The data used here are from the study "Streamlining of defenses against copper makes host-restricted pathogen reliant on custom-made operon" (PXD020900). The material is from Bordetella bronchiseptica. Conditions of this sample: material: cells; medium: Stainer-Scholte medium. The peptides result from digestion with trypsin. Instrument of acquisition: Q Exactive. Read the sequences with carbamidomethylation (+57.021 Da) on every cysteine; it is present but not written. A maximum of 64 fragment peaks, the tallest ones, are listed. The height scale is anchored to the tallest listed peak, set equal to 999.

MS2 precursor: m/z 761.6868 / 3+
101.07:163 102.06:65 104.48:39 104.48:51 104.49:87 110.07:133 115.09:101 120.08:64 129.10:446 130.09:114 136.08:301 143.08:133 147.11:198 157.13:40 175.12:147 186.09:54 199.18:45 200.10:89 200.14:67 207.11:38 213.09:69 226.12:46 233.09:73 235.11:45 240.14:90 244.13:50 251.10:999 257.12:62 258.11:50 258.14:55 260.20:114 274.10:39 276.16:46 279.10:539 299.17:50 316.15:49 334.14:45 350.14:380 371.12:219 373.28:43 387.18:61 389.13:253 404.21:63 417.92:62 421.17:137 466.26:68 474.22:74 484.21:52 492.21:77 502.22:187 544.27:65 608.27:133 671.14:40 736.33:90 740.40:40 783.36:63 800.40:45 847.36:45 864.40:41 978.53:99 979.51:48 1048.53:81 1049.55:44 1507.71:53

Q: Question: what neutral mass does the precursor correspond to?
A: Take the m/z, subtract 1.00728, multiply what remains by 3, and you get 2282.039 Da.

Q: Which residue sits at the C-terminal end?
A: That is lysine (K).

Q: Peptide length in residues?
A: Number of residues: 21.

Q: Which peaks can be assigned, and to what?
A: {"imm Q": 101.07, "imm E": 102.06, "int. AA-CO": 115.09, "y1-H2O": 129.10, "y1-NH3": 130.09, "imm Y": 136.08, "int. AA": 143.08, "y1": 147.11, "int. QG": 186.09, "int. AQ": 200.10, "int. YA-CO": 207.11, "int. YA": 235.11, "int. KD": 244.13, "a2": 251.10, "int. QQ": 257.12, "int. QE": 258.11, "y2-H2O": 258.14, "y2": 276.16, "b2": 279.10, "int. VSE": 316.15, "b3": 350.14, "y3-NH3": 387.18, "y3": 404.21, "b4": 421.17, "b5": 492.21, "y5-CH4SO": 544.27, "y5": 608.27, "y6": 736.33, "y7-CH4SO": 800.40, "y7-NH3": 847.36, "y13": 1507.71}

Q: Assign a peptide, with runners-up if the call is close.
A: {"DYAAAQGVSEKDALQQGM(ox)QEK": 0.99}

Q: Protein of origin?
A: Phosphomethylpyrimidine synthase (thiC, Q7WQM6), residues 602 to 622.